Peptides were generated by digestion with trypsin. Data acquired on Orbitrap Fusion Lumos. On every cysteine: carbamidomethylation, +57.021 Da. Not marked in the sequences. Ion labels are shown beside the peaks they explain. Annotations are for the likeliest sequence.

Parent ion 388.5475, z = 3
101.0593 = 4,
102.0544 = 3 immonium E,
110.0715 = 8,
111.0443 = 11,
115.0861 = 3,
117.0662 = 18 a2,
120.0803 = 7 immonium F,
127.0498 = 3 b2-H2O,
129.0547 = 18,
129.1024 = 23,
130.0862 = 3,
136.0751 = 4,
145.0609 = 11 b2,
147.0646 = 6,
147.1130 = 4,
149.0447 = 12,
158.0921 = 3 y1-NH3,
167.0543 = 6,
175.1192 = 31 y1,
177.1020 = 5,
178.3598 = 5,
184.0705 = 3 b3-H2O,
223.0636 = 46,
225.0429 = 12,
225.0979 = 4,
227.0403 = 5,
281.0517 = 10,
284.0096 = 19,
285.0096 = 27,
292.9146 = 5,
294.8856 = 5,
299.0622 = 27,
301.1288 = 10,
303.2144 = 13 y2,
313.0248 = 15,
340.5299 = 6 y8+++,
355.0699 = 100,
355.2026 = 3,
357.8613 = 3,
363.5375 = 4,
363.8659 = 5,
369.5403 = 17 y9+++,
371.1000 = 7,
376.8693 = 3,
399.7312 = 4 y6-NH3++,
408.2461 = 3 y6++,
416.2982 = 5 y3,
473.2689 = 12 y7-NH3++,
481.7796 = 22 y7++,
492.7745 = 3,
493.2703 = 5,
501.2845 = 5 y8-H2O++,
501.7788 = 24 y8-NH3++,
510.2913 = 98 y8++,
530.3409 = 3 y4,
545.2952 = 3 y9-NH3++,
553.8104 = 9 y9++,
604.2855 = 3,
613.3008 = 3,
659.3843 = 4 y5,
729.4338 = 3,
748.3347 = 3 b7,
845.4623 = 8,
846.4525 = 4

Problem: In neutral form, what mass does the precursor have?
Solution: A neutral mass of 1162.621 Da follows from (m/z − 1.00728) × 3.

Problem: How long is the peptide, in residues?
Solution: Length: 10 residues.

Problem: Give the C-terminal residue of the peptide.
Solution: R = arginine.

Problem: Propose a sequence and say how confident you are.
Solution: GSGFRENLKR (confident)